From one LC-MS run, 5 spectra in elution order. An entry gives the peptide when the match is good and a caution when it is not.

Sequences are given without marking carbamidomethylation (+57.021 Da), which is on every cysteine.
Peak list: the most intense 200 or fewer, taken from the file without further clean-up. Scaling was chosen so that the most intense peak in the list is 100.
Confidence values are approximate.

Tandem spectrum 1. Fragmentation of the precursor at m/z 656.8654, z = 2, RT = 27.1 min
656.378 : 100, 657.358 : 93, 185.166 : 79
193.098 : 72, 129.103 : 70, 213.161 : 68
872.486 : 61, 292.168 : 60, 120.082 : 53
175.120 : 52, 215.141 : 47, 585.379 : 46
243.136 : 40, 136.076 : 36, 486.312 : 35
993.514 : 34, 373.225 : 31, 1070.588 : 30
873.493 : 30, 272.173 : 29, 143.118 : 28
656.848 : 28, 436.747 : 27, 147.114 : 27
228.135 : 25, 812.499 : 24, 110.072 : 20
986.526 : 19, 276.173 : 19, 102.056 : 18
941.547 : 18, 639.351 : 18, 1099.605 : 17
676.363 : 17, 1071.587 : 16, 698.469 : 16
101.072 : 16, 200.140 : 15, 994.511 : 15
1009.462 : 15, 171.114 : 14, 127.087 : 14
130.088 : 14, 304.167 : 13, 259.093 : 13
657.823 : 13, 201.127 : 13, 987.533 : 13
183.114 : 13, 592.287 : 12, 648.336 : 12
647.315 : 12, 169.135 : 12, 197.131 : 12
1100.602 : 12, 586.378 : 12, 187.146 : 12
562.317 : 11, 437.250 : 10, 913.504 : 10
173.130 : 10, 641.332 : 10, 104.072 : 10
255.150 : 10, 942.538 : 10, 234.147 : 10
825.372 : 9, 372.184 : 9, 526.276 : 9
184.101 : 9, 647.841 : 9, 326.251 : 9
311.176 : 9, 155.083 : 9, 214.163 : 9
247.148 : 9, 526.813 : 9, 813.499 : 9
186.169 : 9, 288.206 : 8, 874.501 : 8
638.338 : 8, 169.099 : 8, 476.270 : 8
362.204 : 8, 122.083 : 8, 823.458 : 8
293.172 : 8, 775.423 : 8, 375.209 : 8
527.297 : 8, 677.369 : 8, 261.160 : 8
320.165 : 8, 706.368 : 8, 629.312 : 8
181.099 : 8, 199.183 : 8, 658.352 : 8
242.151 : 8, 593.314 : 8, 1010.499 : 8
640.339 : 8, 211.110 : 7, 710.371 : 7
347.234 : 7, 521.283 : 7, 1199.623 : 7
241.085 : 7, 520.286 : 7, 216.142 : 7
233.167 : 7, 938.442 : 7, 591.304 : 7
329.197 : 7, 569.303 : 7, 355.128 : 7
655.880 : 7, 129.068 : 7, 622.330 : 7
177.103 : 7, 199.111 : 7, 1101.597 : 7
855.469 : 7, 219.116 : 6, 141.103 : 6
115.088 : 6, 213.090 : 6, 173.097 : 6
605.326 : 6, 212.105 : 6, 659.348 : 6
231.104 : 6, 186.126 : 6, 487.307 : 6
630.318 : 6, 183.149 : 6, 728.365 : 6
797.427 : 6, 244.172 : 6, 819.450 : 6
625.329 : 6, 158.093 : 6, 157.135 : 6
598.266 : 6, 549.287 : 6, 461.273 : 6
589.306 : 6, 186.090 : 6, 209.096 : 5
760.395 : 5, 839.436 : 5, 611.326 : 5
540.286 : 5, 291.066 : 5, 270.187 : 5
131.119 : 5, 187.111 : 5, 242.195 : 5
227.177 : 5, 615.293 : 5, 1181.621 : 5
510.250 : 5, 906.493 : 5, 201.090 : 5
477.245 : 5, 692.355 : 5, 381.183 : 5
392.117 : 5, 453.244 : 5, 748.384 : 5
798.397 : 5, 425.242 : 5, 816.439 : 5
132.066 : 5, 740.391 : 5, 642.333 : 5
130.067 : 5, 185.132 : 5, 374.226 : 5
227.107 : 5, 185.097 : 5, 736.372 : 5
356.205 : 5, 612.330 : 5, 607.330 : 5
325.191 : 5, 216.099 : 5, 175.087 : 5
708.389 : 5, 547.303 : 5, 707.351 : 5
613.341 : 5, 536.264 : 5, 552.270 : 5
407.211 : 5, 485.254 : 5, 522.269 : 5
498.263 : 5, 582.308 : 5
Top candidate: LQ[Deamidated]EENLVITPR, almost certain, 99%
Modified residues: deamidation on Q2
Explained intensity: 19%
Cleavages seen: 10 of 10
Order not fixed by the main ion series: none
Assigned peaks: 102.056 = Imm-E, 158.093 = y1-NH3, 175.120 = y1, 215.141 = a2, 216.142 = a2 isotope, 243.136 = b2, 255.150 = y2-NH3, 272.173 = y2, 372.184 = b3, 373.225 = y3, 374.226 = y3 isotope, 486.312 = y4, 585.379 = y5, 586.378 = y5 isotope, 591.304 = y10-H2O 2+, 647.841 = precursor-H2O 2+, 648.336 = precursor-NH3 2+, 698.469 = y6, 728.365 = b6, 812.499 = y7, 813.499 = y7 isotope, 941.547 = y8, 1070.588 = y9, 1071.587 = y9 isotope, 1181.621 = y10-H2O, 1199.623 = y10

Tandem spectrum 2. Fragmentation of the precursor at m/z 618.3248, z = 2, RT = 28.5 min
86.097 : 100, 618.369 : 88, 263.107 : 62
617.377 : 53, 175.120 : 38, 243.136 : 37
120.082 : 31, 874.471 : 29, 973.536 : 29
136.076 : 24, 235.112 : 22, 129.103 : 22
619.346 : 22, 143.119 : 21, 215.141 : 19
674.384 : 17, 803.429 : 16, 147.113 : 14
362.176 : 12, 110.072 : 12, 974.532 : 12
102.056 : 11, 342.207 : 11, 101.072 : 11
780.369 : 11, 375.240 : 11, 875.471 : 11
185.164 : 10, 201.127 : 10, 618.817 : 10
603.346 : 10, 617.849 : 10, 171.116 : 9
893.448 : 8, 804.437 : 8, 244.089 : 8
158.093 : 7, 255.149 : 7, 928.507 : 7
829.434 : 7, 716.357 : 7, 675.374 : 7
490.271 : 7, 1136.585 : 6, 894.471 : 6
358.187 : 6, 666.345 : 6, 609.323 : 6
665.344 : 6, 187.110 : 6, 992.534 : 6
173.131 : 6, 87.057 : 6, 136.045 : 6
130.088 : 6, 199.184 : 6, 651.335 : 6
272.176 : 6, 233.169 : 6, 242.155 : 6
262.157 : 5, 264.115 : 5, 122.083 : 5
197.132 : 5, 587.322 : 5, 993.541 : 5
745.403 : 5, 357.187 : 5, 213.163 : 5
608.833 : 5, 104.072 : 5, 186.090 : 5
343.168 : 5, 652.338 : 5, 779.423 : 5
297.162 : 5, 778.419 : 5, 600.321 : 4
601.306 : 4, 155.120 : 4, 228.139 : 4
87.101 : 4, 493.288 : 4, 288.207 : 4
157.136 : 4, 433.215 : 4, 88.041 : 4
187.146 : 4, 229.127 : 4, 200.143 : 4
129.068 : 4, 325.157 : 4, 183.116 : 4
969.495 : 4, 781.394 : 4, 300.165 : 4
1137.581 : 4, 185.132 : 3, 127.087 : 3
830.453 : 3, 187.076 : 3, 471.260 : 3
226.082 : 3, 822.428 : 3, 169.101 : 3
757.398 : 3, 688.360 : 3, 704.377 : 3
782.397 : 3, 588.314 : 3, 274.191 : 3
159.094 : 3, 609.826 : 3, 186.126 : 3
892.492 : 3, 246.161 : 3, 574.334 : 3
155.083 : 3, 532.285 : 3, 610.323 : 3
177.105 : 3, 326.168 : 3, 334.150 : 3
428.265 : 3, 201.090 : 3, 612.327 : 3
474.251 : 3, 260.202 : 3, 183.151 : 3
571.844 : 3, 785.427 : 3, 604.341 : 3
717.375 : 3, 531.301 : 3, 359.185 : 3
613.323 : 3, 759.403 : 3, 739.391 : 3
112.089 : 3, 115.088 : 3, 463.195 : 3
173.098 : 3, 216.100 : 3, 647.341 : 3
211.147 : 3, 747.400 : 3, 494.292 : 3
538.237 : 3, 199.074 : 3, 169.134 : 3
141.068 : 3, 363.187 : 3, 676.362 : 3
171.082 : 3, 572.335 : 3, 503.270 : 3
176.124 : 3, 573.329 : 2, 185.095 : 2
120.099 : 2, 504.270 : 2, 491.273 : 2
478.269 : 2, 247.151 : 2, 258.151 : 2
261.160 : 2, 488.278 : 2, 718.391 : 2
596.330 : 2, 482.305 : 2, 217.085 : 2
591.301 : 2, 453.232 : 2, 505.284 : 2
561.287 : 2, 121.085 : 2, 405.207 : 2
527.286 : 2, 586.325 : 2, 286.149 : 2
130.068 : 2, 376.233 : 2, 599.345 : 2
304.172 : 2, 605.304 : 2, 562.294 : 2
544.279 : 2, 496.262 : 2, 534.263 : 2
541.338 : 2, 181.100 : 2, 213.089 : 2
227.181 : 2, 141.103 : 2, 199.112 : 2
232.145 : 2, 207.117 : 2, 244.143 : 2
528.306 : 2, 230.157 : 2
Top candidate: VM[Dioxidation]VAEALDISR, highly likely, 90%
Modified residues: dioxidation on M2
Explained intensity: 33%
Cleavages seen: 10 of 10
Order not fixed by the main ion series: none
Assigned peaks: 86.097 = Imm-L/I, 87.101 = Imm-L/I isotope, 88.041 = Imm-D, 102.056 = Imm-E, 112.089 = Imm-R-NH3, 158.093 = y1-NH3, 175.120 = y1, 176.124 = y1 isotope, 235.112 = a2, 244.143 = y2-H2O, 262.157 = y2, 263.107 = b2, 342.207 = internal LDI, 362.176 = b3, 375.240 = y3, 433.215 = b4, 478.269 = y9-H2O 2+, 490.271 = y4, 491.273 = y4 isotope, 586.325 = y5-NH3, 603.346 = y5, 609.323 = precursor-H2O 2+, 609.826 = precursor-H2O 2+ isotope, 610.323 = precursor-H2O 2+ 2nd isotope, 674.384 = y6, 785.427 = y7-H2O, 803.429 = y7, 804.437 = y7 isotope, 874.471 = y8, 875.471 = y8 isotope, 973.536 = y9, 974.532 = y9 isotope, 1136.585 = y10, 1137.581 = y10 isotope

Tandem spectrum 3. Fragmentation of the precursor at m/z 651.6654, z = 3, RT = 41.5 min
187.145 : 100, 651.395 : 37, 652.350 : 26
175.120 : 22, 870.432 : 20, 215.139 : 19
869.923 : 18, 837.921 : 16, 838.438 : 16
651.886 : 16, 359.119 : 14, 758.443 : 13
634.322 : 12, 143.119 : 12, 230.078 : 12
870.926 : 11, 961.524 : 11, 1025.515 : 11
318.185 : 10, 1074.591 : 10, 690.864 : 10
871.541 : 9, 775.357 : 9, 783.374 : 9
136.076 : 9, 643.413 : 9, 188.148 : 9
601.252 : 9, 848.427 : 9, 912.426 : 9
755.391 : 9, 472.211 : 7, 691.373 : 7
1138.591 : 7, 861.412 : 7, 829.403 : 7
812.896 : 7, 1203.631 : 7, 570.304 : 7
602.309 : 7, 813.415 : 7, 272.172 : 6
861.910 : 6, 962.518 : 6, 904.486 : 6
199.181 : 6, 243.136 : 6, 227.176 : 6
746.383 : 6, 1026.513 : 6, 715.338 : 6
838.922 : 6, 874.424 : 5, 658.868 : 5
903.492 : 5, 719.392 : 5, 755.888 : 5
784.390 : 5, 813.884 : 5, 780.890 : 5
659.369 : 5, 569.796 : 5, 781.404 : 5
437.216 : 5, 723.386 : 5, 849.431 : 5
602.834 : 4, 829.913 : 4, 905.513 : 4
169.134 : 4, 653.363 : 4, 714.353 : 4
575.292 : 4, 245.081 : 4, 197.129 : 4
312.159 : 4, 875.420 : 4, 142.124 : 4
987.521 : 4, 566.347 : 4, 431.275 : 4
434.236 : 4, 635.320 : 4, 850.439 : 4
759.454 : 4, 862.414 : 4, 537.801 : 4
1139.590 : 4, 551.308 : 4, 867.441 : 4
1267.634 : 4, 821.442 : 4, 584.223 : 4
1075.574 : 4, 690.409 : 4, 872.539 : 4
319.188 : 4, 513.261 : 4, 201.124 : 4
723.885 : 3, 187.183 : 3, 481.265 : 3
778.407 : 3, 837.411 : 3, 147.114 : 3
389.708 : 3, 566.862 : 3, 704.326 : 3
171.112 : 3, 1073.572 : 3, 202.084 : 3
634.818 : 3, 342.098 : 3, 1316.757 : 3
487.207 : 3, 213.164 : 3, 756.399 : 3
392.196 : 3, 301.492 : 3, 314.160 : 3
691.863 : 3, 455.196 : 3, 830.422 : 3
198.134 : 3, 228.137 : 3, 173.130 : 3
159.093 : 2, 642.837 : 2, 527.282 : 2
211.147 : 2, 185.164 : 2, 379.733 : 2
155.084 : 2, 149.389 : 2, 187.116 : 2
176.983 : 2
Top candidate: TLNDELEIIEGM[Oxidation]K[Methyl]FDR, highly likely, 85% / other, less likely, 15%
Modified residues: oxidation on M12 and methylation on K13
Explained intensity: 45%
Cleavages seen: 11 of 15
Order not fixed by the main ion series: T1-L2, G11-K13, F14-D15
Assigned peaks: 175.120 = y1, 187.145 = a2, 188.148 = a2 isotope, 197.129 = b2-H2O, 215.139 = b2, 312.159 = b3-NH3, 359.119 = internal NDE, 392.196 = y6 2+, 437.216 = y3, 487.207 = internal DELE, 513.261 = y8 2+, 537.801 = y9-CH4SO 2+, 569.796 = y9 2+, 634.322 = y10 2+, 634.818 = y10 2+ isotope, 635.320 = y10 2+ 2nd isotope, 658.868 = y11-CH4SO 2+, 659.369 = y11-CH4SO 2+ isotope, 690.864 = y11 2+, 723.386 = y12-CH4SO 2+, 723.885 = y12-CH4SO 2+ isotope, 746.383 = y12-H2O 2+, 755.391 = y12 2+, 755.888 = y12 2+ isotope, 783.374 = y6, 812.896 = y13 2+, 837.921 = y14-CH4SO 2+, 848.427 = y7-CH4SO, 849.431 = y7-CH4SO isotope, 850.439 = y7-CH4SO 2nd isotope, 861.412 = y14-NH3 2+, 861.910 = y14-NH3 2+ isotope, 862.414 = y14-NH3 2+ 2nd isotope, 869.923 = y14 2+, 870.432 = y14 2+ isotope, 870.926 = y14 2+ 2nd isotope, 912.426 = y7, 1025.515 = y8, 1026.513 = y8 isotope, 1074.591 = y9-CH4SO, 1138.591 = y9, 1139.590 = y9 isotope, 1267.634 = y10

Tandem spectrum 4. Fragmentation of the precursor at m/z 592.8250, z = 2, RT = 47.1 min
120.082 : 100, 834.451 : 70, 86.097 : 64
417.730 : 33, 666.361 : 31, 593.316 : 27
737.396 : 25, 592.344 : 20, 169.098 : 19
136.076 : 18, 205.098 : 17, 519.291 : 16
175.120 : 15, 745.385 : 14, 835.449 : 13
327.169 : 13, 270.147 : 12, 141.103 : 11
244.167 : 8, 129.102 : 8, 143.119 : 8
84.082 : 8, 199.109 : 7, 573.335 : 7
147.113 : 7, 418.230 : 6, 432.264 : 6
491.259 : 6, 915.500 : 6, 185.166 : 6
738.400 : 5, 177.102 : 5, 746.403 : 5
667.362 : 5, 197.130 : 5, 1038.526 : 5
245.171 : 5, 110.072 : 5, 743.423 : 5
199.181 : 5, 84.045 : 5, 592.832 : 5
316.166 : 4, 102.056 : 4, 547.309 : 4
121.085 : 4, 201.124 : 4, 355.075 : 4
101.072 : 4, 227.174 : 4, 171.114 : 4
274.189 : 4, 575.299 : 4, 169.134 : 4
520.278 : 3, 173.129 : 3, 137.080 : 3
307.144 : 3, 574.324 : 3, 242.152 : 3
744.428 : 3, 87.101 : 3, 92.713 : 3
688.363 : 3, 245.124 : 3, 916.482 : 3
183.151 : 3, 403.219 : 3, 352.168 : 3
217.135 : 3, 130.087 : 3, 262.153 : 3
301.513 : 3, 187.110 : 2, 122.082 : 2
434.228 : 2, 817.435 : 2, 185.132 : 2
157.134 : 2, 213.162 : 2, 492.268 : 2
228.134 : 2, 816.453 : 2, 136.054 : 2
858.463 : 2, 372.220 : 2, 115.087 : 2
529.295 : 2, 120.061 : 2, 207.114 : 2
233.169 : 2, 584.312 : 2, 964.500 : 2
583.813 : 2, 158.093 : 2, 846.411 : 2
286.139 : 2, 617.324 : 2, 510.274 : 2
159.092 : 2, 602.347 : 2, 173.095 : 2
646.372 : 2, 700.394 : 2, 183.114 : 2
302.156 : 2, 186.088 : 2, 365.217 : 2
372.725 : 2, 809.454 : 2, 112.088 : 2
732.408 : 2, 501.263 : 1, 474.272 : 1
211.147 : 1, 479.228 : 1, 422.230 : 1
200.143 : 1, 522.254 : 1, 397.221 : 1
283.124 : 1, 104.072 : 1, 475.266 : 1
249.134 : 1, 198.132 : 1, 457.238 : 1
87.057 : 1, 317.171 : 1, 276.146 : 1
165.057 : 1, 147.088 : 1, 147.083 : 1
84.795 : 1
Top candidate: [Formyl]-GLAGLGDVAEVR, more likely than not, 75% / other, less likely, 25%
Assigned peaks: 84.045 = Imm-E-H2O, 86.097 = Imm-L/I, 87.101 = Imm-L/I isotope, 102.056 = Imm-E, 112.088 = Imm-R-NH3, 158.093 = y1-NH3, 171.114 = a2, 175.120 = y1, 199.109 = b2, 228.134 = internal GLG, 242.152 = a3, 270.147 = b3, 274.189 = y2, 286.139 = internal LGD, 327.169 = b4, 457.238 = y4-NH3, 474.272 = y4, 573.335 = y5, 583.813 = precursor-H2O 2+, 584.312 = precursor-NH3 2+, 688.363 = y6, 745.385 = y7, 858.463 = y8, 915.500 = y9

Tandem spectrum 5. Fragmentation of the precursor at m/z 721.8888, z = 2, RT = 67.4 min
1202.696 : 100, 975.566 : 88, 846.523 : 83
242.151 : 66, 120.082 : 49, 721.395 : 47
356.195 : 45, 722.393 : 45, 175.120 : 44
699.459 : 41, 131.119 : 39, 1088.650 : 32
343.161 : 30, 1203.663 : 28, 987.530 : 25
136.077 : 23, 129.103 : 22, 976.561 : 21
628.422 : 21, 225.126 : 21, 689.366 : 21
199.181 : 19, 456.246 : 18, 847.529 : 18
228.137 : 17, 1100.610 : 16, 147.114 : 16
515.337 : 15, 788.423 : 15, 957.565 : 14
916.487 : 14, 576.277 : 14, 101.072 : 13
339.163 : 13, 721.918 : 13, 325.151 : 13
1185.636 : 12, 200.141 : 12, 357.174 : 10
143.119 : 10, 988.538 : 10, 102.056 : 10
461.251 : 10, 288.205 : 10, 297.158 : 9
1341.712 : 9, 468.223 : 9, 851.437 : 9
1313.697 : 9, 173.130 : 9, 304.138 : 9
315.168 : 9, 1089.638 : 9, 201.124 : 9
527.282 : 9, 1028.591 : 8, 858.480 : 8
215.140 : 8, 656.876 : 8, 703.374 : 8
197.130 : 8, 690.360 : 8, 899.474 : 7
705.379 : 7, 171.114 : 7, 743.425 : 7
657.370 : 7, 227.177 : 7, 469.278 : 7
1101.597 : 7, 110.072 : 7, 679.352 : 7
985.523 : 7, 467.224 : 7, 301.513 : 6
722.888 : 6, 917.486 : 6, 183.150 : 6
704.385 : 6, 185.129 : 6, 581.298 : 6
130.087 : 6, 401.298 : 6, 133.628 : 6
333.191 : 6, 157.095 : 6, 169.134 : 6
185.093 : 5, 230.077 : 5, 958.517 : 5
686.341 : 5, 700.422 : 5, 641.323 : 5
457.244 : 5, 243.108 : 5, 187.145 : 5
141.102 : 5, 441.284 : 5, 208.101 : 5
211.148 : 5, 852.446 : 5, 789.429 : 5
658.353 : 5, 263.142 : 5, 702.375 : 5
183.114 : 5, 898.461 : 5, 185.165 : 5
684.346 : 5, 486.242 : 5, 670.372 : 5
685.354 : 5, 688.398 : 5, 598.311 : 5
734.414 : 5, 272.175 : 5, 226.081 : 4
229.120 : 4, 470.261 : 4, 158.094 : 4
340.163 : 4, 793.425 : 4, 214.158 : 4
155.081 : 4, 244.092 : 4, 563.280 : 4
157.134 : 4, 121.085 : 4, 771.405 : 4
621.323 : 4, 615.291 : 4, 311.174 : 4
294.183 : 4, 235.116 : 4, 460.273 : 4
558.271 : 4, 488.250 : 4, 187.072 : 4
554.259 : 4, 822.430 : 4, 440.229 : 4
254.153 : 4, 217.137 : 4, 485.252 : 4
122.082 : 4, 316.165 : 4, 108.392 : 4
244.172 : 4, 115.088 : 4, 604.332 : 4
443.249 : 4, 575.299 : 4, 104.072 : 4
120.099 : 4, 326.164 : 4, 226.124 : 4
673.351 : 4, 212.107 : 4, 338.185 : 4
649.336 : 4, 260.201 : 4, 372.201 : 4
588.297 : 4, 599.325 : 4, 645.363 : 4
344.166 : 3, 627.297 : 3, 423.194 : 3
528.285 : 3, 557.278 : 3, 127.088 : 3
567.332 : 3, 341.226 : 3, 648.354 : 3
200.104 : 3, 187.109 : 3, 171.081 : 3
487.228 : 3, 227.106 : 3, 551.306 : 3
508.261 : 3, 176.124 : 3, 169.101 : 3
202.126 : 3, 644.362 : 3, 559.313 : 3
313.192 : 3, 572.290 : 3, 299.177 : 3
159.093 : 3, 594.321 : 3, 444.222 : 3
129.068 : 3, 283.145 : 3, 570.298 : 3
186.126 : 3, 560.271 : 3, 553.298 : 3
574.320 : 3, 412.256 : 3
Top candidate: [Formyl]-NSILAQVLDQSAR, highly likely, 85% / other, less likely, 15%
Modified residues: formylation on the N-terminus
Explained intensity: 17%
Cleavages seen: 10 of 12
Order not fixed by the main ion series: N1-S2, S11-A12
Assigned peaks: 101.072 = Imm-Q, 158.094 = y1-NH3, 175.120 = y1, 176.124 = y1 isotope, 230.077 = b2, 315.168 = a3, 316.165 = y3-NH3, 325.151 = b3-H2O, 333.191 = y3, 343.161 = b3, 344.166 = b3 isotope, 444.222 = y4-NH3, 456.246 = b4, 461.251 = y4, 485.252 = y9-H2O 2+, 527.282 = b5, 528.285 = b5 isotope, 558.271 = y5-H2O, 576.277 = y5, 689.366 = y6, 771.405 = y7-NH3, 788.423 = y7, 789.429 = y7 isotope, 898.461 = y8-H2O, 899.474 = y8-NH3, 916.487 = y8, 917.486 = y8 isotope, 987.530 = y9, 988.538 = y9 isotope, 1100.610 = y10

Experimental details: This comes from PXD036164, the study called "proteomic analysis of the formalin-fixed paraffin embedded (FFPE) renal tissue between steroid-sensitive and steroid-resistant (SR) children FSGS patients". Organism of origin: Homo sapiens. Proteins were proteolysed with trypsin. Spectra from Q Exactive HF, fragmentation method HCD.